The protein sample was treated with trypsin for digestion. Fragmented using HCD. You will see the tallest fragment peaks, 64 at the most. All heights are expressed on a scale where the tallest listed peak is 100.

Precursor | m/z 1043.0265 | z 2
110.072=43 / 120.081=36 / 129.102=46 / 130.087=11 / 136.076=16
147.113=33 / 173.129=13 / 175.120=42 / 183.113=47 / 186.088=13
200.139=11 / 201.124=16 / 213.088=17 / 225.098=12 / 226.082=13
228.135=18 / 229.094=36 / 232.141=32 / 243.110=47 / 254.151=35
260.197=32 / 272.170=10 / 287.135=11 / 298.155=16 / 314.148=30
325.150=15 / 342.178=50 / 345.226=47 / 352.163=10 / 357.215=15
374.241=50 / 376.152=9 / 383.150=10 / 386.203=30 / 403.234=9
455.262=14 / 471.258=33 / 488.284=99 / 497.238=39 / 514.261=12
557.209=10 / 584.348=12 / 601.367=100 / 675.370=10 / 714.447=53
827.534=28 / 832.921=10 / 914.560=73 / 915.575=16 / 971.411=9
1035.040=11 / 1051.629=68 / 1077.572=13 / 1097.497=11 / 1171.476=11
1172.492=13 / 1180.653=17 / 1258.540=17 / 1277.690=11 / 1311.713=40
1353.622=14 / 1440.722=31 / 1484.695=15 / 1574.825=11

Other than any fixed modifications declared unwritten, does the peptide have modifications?
No reportable modification.

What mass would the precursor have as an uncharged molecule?
A neutral mass of 2084.038 Da follows from (m/z − 1.00728) × 2.

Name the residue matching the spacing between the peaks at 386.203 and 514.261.
Measured gap 128.058 versus residue mass 128.059: a match to glutamine (Q).

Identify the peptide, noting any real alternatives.
1. VTANQMEMEHSLILNNLK - almost certain

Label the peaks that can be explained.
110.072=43 [immonium H] / 120.081=36 [unknown] / 129.102=46 [y1-H2O] / 130.087=11 [y1-NH3] / 136.076=16 [unknown]
147.113=33 [y1] / 173.129=13 [a2] / 175.120=42 [unknown] / 183.113=47 [b2-H2O] / 186.088=13 [internal AN]
200.139=11 [internal LN-CO] / 201.124=16 [b2] / 213.088=17 [unknown] / 225.098=12 [internal HS] / 226.082=13 [unknown]
228.135=18 [internal LN] / 229.094=36 [internal NN] / 232.141=32 [unknown] / 243.110=47 [internal NQ] / 254.151=35 [b3-H2O]
260.197=32 [y2] / 272.170=10 [unknown] / 287.135=11 [internal TAN] / 298.155=16 [unknown] / 314.148=30 [internal ANQ]
325.150=15 [unknown] / 342.178=50 [internal LNN] / 345.226=47 [unknown] / 352.163=10 [unknown] / 357.215=15 [y3-NH3]
374.241=50 [y3] / 376.152=9 [unknown] / 383.150=10 [unknown] / 386.203=30 [b4] / 403.234=9 [unknown]
455.262=14 [internal ILNN] / 471.258=33 [y4-NH3] / 488.284=99 [y4] / 497.238=39 [b5-NH3] / 514.261=12 [b5]
557.209=10 [unknown] / 584.348=12 [y5-NH3] / 601.367=100 [y5] / 675.370=10 [unknown] / 714.447=53 [y6]
827.534=28 [y7] / 832.921=10 [unknown] / 914.560=73 [y8] / 915.575=16 [unknown] / 971.411=9 [unknown]
1035.040=11 [unknown] / 1051.629=68 [y9] / 1077.572=13 [unknown] / 1097.497=11 [unknown] / 1171.476=11 [b10]
1172.492=13 [unknown] / 1180.653=17 [y10] / 1258.540=17 [b11] / 1277.690=11 [unknown] / 1311.713=40 [y11]
1353.622=14 [unknown] / 1440.722=31 [unknown] / 1484.695=15 [b13] / 1574.825=11 [unknown]

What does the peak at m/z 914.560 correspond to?
The peak at m/z 914.560 belongs to y8, i.e. the last 8 residues (SLILNNLK), charge 1+.

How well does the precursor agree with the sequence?
The expected m/z is 1043.0270, making the error -0.5 ppm.

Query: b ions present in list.
b2, b4, b5, b10, b11 and b13.